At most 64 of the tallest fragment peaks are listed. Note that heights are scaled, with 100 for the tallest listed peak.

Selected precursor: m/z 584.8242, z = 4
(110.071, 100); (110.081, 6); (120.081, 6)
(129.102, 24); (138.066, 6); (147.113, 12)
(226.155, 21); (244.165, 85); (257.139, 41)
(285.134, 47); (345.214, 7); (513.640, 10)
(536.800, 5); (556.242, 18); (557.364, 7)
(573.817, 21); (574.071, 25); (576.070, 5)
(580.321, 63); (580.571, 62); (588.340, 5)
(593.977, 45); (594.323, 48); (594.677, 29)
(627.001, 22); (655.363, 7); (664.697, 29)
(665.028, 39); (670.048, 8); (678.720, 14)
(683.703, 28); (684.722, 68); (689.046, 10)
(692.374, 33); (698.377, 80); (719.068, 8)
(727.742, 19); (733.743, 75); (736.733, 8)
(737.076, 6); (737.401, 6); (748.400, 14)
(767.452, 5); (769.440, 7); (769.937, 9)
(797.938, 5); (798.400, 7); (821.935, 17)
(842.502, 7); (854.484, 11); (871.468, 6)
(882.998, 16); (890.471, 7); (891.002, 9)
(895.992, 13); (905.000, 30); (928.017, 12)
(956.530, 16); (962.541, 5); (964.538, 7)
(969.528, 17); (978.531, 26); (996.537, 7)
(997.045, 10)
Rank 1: HFGVDLEQARRELLDVLTPK
Certainty: high
Runners-up: n/a
Precursor error: +1.2 ppm
Share of listed intensity explained: 62%
Bond coverage: 8 of 19
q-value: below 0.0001
From protein: ATPase AAA-2 domain protein (Amuc_0059, B2ULB6)
Fragment annotation: 110.07 [imm(H)]; 120.08 [imm(F)]; 129.10 [y1-H2O]; 147.11 [y1]; 226.16 [y2-H2O]; 244.17 [y2]; 257.14 [a2]; 285.13 [b2]; 345.21 [y3]; 513.64 [y13(3+)]; 557.36 [y5]; 580.32 [parent-H2O(4+)]; 580.57 [parent-NH3(4+)]; 593.98 [b15(3+)]; 627.00 [b16(3+)]; 655.36 [y6-NH3]; 664.70 [b17(3+)]; 665.03 [b17(3+) M+1]; 684.72 [y18(3+)]; 698.38 [b18(3+)]; 733.74 [y19(3+)]; 890.47 [b15(2+)]; 996.54 [b17(2+)]; 997.05 [b17(2+) M+1]

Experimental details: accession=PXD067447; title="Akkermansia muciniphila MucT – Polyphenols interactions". Sample source (organism): Akkermansia muciniphila ATCC BAA-835. Recorded for this sample: strain: MucT (ATCC BAA-835); material: cells; medium: basal medium; treatment: vehicle control; time: 12 h. Digestion protease: trypsin. Instrument = Orbitrap Exploris 480; fragmentation = HCD.